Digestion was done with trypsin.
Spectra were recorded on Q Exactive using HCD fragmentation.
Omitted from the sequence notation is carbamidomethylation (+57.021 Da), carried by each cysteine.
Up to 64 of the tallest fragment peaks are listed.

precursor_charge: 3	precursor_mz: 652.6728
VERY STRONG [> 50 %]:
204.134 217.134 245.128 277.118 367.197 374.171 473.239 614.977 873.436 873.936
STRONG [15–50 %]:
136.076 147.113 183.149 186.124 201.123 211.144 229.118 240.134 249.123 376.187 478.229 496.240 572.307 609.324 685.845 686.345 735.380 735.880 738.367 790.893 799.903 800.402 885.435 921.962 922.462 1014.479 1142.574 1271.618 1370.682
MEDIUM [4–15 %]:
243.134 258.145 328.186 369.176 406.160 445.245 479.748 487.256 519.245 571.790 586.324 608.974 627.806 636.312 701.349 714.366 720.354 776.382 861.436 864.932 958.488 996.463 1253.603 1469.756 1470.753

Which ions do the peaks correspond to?
| m/z | ion |
|---|---|
| 147.113 | y1 +K |
| 204.134 | y2 +G |
| 367.197 | y3 +Y |
| 496.240 | y4 +E |
| 609.324 | y5 +L |
| 738.367 | y6 +E |
| 885.435 | y7 +F |
| 1014.479 | y8 +E |
| 1142.574 | y9 +K |
| 571.790 | y9++ |
| 1271.618 | y10 +E |
| 636.312 | y10++ |
| 1370.682 | y11 +V |
| 685.845 | y11++ |
| 1469.756 | y12 +V |
| 735.380 | y12++ |
| 799.903 | y13++ +E |
| 873.436 | y14++ +F |
| 921.962 | y15++ +P |
| 614.977 | y15+++ |
| 211.144 | b2 +LP |
| 487.256 | b4 +FE |
| 586.324 | b5 +V |
| 186.124 | y2-H2O |
| 478.229 | y4-H2O |
| 720.354 | y6-H2O |
| 996.463 | y8-H2O |
| 1253.603 | y10-H2O |
| 790.893 | y13-H2O++ |
| 183.149 | a2 |
| 201.123 | internal EV-CO |
| 217.134 | internal PF-CO |
| 229.118 | internal EV |
| 240.134 | internal EK-H2O |
| 243.134 | internal EL |
| 245.128 | internal PF |
| 249.123 | internal FE-CO |
| 258.145 | internal EK |
| 277.118 | internal FE |
| 328.186 | internal EVV |
| 374.171 | internal PFE |
| 376.187 | internal FEV |
| 406.160 | internal EFE |
| 473.239 | internal PFEV |
| 519.245 | internal EFEL |
| 572.307 | internal PFEVV |
| 701.349 | internal PFEVVE |
| 136.076 | Y immonium |
| 686.345 | y11++ 13C |
| 735.880 | y12++ 13C |
| 800.402 | y13++ 13C |
| 873.936 | y14++ 13C |
| 922.462 | y15++ 13C |
| 1470.753 | y12 13C |

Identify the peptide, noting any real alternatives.
* LPFEVVEKEFELEYGK [near certain, 99%]